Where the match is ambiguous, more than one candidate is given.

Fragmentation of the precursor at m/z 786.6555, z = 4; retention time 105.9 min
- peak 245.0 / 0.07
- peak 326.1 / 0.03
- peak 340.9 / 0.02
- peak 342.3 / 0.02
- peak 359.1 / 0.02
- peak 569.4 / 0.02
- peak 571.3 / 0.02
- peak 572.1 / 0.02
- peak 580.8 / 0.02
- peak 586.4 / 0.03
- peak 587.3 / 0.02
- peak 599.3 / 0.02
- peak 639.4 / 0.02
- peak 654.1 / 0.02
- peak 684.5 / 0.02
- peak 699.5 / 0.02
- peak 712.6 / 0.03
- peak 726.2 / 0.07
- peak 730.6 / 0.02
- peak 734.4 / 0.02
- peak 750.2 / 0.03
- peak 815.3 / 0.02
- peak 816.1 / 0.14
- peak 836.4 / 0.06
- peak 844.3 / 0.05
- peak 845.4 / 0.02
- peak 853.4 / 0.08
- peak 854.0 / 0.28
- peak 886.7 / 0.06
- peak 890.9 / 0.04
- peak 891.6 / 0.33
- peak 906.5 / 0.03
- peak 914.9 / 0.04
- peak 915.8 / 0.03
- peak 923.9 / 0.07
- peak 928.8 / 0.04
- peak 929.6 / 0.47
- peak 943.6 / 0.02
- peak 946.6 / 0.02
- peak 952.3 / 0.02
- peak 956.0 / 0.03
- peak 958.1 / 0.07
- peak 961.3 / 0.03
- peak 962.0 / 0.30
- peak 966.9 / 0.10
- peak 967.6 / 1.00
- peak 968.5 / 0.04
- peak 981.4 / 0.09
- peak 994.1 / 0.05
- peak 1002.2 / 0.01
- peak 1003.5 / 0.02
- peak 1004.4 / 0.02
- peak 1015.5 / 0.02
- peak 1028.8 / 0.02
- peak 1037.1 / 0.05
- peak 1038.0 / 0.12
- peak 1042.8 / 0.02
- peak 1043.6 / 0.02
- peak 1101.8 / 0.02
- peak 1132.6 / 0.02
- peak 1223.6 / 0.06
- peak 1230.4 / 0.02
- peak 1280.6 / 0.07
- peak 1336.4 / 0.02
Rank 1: AKKIMDQGGLVSDDIVTGMIKDEILNNPE
Probability correct: 99%
Mods: none
Formula: C134H227N35O47S2
Theoretical neutral mass: 3142.5890 Da
Mass error: +1.2 ppm
Intensity explained: 43%
Cleavages seen: 10 of 28
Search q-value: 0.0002
Organism: Schizosaccharomyces pombe
Order taken from the database: A1-Q7, G8-V11, S12-T17, M19-I20, K21-E23, P28-E29
Peak identities: 245.0 [y2+], 359.1 [y3+], 586.4 [y5+], 699.5 [y6+], 815.3 [b7+], 571.3 [b11++], 886.7 [b17++], 914.9 [b18++], 1037.1 [b20++], 816.1 [b23+++], 1336.4 [b25++], 967.6 [b27+++], 929.6 [b9+ or b26+++]

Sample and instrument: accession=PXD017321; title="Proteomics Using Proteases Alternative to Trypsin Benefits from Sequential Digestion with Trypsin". The sample was taken from Schizosaccharomyces pombe OY26. The sample: strain: oy26; material: whole cell lysate; extract: in-gel digest with GluC. Proteolytic enzyme: Glu-C. Fragment spectra were generated by CID and measured on LTQ Orbitrap Elite. Fragment m/z values are accurate only to about 0.5.